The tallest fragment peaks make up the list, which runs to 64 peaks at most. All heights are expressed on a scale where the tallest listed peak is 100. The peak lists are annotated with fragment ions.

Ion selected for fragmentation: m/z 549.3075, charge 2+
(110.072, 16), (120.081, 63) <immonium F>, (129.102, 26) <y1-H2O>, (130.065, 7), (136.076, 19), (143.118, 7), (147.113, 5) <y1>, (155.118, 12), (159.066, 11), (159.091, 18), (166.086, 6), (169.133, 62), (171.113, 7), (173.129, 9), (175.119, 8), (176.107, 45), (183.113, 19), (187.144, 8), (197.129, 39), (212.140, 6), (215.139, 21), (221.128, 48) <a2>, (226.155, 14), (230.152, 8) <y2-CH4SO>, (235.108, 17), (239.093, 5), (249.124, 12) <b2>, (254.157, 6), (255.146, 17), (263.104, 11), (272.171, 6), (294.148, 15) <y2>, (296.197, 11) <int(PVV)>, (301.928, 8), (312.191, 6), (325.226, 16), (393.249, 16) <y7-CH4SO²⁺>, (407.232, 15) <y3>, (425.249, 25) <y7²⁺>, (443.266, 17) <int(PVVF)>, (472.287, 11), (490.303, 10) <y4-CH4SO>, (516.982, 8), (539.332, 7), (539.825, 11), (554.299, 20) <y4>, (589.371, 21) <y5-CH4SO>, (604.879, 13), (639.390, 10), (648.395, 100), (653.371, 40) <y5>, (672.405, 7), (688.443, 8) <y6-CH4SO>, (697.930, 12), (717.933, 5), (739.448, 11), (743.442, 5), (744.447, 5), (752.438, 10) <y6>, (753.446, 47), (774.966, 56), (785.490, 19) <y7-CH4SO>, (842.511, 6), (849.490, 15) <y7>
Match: FTPVVFIM[+15.9949]K
ID confidence: 99%
Modified residues: oxidation on M8; Chemical formula: C54H84N10O12S; Calculated mass: 1096.5991 Da; Precursor mass error: +1.2 ppm; Share of listed intensity explained: 35%; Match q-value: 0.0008; Observed mass: 1096.600 Da; Order not fixed by the main ion series: F1-T2

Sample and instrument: The proteins had been digested by trypsin. MS2 spectra: HCD, acquired on Q Exactive.